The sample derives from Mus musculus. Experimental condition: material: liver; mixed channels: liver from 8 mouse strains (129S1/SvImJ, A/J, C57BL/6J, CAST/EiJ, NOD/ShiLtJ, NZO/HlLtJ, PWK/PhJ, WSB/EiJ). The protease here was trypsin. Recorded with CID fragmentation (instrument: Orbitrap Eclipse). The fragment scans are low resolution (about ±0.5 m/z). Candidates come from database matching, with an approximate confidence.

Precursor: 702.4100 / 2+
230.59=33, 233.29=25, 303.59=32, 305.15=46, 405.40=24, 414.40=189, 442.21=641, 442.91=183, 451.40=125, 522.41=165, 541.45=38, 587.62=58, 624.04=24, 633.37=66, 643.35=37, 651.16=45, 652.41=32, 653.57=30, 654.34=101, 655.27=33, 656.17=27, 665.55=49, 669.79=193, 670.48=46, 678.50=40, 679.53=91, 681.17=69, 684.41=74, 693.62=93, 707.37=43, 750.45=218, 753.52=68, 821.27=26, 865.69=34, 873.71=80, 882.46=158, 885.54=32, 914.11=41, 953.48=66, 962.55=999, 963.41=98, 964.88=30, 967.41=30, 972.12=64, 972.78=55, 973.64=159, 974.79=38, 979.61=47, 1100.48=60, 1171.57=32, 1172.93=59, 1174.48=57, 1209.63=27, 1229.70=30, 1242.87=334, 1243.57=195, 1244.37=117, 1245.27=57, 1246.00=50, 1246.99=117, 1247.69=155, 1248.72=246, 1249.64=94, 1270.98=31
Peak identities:
- 451.40: y1 +K(+304.21)
- 522.41: y2 +A
- 750.45: y4 +VE
- 962.55: y6 +PD
- 442.21: b1 +(+304.21)-H
- 654.34: b3 +PD
- 753.52: b4 +V
- 882.46: b5 +E
- 953.48: b6 +A
- 633.37: y3-H2O
- 414.40: a1
- 693.62: precursor-H2O++
- 655.27: b3 isotope
- 963.41: y6 isotope
Likeliest peptide: (+304.21)-HPDVEAK(+304.21) - high, 99%
PTMs: a TMTpro tag on the N-terminus and a TMTpro tag on K7 | Elemental formula: C50[13C]14H104N12[15N]4O18 | Share of listed intensity explained: 46% | Bond coverage: 5 of 6 | Measured neutral mass: 1402.805 Da | Residues the ladder does not order: P2-D3